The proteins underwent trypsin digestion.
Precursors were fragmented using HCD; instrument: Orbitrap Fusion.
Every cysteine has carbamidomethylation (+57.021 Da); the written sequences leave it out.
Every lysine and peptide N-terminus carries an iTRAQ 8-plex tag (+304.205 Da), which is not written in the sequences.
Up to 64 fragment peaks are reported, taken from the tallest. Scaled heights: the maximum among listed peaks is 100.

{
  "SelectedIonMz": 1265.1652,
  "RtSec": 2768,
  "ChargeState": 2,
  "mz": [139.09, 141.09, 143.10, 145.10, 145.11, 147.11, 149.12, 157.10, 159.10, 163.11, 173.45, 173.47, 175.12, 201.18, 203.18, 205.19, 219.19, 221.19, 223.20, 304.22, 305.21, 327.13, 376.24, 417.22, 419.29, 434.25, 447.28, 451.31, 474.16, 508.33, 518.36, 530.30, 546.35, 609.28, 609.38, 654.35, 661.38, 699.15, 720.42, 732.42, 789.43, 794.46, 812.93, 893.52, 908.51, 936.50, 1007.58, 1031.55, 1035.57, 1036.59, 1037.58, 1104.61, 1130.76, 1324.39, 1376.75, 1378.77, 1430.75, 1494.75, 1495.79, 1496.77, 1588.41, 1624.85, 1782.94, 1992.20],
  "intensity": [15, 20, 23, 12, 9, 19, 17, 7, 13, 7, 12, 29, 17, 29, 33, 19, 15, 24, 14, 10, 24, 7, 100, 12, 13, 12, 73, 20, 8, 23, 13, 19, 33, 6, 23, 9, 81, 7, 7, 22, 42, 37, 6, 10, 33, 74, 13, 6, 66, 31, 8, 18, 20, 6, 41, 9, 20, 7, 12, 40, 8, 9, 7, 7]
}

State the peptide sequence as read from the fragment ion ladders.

Taking the precursor at m/z 1265.1652 with its charge of 2+, we get a neutral mass of 2528.316 Da.

y ions read from the C-terminal end; the starting point is water plus a proton (19.018):
y1 451.31: +432.29 = K(+304.21)
y2 508.33: +57.02 = G
y3 609.38: +101.05 = T
y5 794.46: +185.08 = tentatively A + N, or G + Q, order unknown
y6 893.52: +99.06 = V
y(n) 1494.75: +601.23 = residues left unassigned
From the last y ion to the whole peptide (MH+): 1034.57 = residues left unassigned

b fragments, read from the N-terminus, starting with one proton (1.007):
b1 376.24: +375.23 = A with the terminal +304.21
b2 447.28: +71.04 = A
b3 546.35: +99.07 = V
b4 661.38: +115.03 = D
b5 732.42: +71.04 = A
b6 789.43: +57.01 = G
b7 936.50: +147.07 = F
b8 1035.57: +99.07 = V

Together the steps give AAVDAGFV(601.23 Da)V(185.08 Da)TGK, with each open stretch written as its mass.

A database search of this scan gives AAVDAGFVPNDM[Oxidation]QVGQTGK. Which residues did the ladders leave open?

The gap of 601.23 is PNDM[Oxidation]Q, calculated 601.217.
The gap of 185.08 is GQ, calculated 185.080.
Its calculated mass is 2528.315 Da, and the precursor gives 2528.316.

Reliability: very strong
Fragment assignments: 376.24 is b1 | 661.38 is b4 | 936.50 is b7 | 447.28 is b2 | 1035.57 is b8 | 789.43 is b6 | 794.46 is y5 | 546.35 is b3 | 908.51 is a7 | 508.33 is y2 | 609.38 is y3 | 732.42 is b5 | 451.31 is y1 | 1430.75 is y11-CH4SO | 518.36 is a3 | 1007.58 is a8 | 419.29 is a2 | 893.52 is y6 | 474.16 is internal PNDM[Oxidation] | 1494.75 is y11 | 720.42 is y4-NH3 | 157.10 is internal VG